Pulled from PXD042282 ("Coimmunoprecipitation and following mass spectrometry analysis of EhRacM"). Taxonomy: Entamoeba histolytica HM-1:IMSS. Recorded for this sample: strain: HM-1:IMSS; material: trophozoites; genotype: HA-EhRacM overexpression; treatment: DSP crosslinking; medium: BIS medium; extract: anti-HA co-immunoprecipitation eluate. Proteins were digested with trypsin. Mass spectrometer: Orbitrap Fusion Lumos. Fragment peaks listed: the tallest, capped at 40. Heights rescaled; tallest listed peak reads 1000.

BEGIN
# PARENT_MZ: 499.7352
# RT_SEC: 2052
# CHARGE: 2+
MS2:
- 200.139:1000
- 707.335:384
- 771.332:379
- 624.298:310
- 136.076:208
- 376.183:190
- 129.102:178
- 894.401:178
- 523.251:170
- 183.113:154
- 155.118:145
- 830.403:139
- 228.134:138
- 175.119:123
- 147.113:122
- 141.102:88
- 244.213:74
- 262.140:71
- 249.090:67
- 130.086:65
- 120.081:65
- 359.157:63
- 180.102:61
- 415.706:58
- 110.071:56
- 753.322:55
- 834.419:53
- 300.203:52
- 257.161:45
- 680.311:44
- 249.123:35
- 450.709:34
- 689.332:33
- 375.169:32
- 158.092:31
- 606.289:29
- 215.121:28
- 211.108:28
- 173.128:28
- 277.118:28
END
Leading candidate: NIM[Oxidation]TFNDK
Posterior probability: 0.99
Close rivals: none
Theoretical neutral mass: 997.4539 Da
Explained intensity: 67%
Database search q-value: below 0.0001
From protein: WD domain containing protein (EHI_103410, A0A8U0WQ03)
Residues: 196-203
Neutral mass: 997.456 Da
Order taken from the database: N1-I2
Assigned peaks:
- 147.113: y1
- 262.140: y2
- 376.183: y3
- 523.251: y4
- 624.298: y5
- 771.332: y6
- 228.134: b2
- 375.169: b3
- 129.102: y1-H2O
- 130.086: y1-NH3
- 359.157: y3-NH3
- 606.289: y5-H2O
- 707.335: y6-CH4SO
- 753.322: y6-H2O
- 211.108: b2-NH3
- 200.139: a2
- 249.090: int. M[Oxidation]T
- 249.123: int. TF
- 120.081: imm. F